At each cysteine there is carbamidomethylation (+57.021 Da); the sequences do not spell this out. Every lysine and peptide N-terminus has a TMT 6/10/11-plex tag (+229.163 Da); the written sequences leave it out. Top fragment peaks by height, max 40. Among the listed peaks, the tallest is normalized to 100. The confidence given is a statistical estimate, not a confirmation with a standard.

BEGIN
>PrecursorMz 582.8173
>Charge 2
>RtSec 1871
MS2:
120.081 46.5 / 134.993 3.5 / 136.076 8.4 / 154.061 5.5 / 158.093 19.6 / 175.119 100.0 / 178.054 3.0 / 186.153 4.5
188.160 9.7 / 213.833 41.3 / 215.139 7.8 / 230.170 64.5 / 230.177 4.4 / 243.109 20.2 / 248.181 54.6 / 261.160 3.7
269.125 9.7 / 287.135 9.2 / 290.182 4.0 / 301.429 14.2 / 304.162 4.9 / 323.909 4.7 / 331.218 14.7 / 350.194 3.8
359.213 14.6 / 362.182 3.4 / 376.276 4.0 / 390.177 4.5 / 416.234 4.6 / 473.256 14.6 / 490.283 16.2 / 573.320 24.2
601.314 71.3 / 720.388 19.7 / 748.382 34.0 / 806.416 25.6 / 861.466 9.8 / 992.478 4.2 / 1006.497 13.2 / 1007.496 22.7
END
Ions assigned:
175.119	y1
304.162	y2
806.416	y7
359.213	b1
416.234	b2
473.256	b3
601.314	b4
748.382	b5
861.466	b6
158.093	y1-NH3
287.135	y2-NH3
331.218	a1
573.320	a4
720.388	a5
243.109	GGQ internal
261.160	FL internal
390.177	GGQF internal
120.081	F immonium
230.170	tag ion
Peptide: EGGQFLER
Estimated probability: 0.99
Modifications: only the fixed ones; Monoisotopic mass: 1163.6138 Da; Mass error: +5.4 ppm; Share of listed intensity explained: 68%; Backbone bonds with an ion: 7 of 7; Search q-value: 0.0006; Taxon: Mus musculus; Order not fixed by the main ion series: none

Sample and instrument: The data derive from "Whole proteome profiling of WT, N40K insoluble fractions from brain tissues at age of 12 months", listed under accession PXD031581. Sample from Mus musculus. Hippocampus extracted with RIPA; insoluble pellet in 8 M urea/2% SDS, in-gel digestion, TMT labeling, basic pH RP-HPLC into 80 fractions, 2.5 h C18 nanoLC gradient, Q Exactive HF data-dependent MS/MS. Experimental condition: run type: fraction series; material: hippocampus; time: 12 months of age; extract: RIPA-insoluble fraction (8 M urea, 2% SDS); tmt mix: wild type and N40K transgenic; fraction: 25. Digestion was done with trypsin. Instrument and fragmentation method: Q Exactive HF, HCD.